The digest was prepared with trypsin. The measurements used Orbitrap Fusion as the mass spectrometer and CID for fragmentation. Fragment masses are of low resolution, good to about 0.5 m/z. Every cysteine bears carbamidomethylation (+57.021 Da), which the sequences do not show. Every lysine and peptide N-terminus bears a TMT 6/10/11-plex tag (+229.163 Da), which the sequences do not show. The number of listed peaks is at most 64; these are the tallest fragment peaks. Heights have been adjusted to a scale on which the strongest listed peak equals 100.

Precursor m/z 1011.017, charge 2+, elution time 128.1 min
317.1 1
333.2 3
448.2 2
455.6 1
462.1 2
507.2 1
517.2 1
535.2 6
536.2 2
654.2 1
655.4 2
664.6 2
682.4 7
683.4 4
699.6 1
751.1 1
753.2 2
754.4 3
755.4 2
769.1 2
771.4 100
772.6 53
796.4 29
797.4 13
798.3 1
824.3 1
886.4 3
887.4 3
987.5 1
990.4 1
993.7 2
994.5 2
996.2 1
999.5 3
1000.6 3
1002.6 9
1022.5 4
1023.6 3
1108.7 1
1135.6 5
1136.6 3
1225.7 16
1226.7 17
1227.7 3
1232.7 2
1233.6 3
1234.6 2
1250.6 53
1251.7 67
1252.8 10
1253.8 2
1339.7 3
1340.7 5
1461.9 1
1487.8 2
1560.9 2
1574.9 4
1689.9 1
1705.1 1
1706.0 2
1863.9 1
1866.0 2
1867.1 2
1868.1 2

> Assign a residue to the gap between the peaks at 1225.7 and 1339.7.
The observed gap, 114.0, agrees with the residue mass of asparagine (N), 114.0.

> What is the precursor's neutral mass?
With 1.00728 as the proton mass, (m/z − 1.00728) × 2 = 2020.019 Da.

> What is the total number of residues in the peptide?
Residues: 16.

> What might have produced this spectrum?
SMSFNPELDPLVEASR (confidence 99%)

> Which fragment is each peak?
771.4 (y(7)), 772.6 (y(7) iso1), 1250.6 (b(9)), 796.4 (b(5)), 1225.7 (y(11)), 797.4 (b(5) iso1), 682.4 (b(4)), 535.2 (b(3)), 1135.6 (b(8)), 1022.5 (b(7)), 1339.7 (y(12)), 1233.6 (b(9)-NH3), 999.5 (y(9)), 754.4 (y(7)-NH3), 1136.6 (b(8) iso1), 1023.6 (b(7) iso1), 886.4 (y(8)), 1000.6 (y(9) iso1), 333.2 (y(3)), 462.1 (y(4)), 536.2 (b(3) iso1), 1234.6 (b(9)-NH3 iso1), 755.4 (y(7)-NH3 iso1)

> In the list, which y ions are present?
y3, y4, y7, y8, y9, y11 and y12.

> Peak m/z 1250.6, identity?
The ion at m/z 1250.6 is b(9), corresponding to the first 9 residues (SMSFNPELD), charge 1+.

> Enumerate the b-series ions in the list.
b3, b4, b5, b7, b8 and b9.